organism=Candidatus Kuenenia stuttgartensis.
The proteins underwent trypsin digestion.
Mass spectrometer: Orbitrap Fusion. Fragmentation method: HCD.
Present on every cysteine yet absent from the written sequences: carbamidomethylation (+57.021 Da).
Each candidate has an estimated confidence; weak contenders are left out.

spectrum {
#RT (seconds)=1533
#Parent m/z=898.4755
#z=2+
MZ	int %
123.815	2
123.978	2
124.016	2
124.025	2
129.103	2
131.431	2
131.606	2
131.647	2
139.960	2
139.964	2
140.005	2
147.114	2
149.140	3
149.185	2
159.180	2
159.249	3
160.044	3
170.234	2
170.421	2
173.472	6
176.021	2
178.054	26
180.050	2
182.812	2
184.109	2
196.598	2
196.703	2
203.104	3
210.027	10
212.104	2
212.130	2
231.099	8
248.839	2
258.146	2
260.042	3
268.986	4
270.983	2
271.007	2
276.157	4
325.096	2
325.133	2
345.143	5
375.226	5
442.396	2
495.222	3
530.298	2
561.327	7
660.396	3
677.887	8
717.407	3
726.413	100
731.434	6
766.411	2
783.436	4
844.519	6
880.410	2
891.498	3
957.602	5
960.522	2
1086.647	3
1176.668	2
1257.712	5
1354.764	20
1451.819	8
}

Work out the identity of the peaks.
y(1) +K 147.114
y(2) +E 276.157
y(3) +V 375.226
y(5) +SV 561.327
y(6) +V 660.396
y(7) +A 731.434
y(8) +L 844.519
y(9) +I 957.602
y(10) +E 1086.647
y(12) +GN 1257.712
y(13) +P 1354.764
y(13)++ 677.887
y(14) +P 1451.819
y(14)++ 726.413
y(15)++ +N 783.436
b(2) +TE 231.099
b(3) +N 345.143
y(1)-H2O 129.103
y(2)-H2O 258.146
y(14)-H2O++ 717.407
a(2) 203.104
int(NP-CO) 184.109
int(NP) 212.104
int(PPGNE) 495.222

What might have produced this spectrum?
TENPPGNEILAVSVVEK, 99%

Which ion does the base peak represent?
m/z 726.413 is identified as y(14)++, representing the last 14 residues (PPGNEILAVSVVEK), charge 2+.

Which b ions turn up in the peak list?
b2 and b3.